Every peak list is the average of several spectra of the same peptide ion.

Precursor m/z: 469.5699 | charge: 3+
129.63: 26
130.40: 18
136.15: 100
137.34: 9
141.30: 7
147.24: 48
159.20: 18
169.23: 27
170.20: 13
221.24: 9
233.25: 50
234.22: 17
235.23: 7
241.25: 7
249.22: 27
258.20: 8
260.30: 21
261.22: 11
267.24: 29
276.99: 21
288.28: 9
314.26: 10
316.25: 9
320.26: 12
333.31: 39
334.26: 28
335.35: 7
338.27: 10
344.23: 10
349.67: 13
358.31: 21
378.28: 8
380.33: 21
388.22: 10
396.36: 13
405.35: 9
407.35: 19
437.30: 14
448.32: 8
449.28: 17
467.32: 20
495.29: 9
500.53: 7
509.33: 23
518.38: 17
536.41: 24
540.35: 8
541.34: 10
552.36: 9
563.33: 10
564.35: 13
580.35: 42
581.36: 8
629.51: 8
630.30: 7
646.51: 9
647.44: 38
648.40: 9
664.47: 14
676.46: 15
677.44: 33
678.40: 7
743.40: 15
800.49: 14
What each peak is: 147.24 -> y1, 260.30 -> y2, 407.35 -> y3, 536.41 -> y4, 664.47 -> y5, 647.44 -> y10++, 380.33 -> b3, 509.33 -> b4, 580.35 -> b5, 743.40 -> b6, 518.38 -> y4-H2O, 136.15 -> imm. Y, 581.36 -> b5 M+1
Putative peptide: LEHEAYQEFLK
Posterior probability: 99%
Could also be: none
Modifications: none | Molecular formula: C65H95N15O20 | Monoisotopic mass: 1405.6878 Da | Explained intensity: 35% | Cleavages seen: 9 of 10 | Residues the ladder does not order: E2-H3

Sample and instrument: Sample species: Zea mays. Frag. method: HCD. The fragment scans are low resolution (about ±0.5 m/z).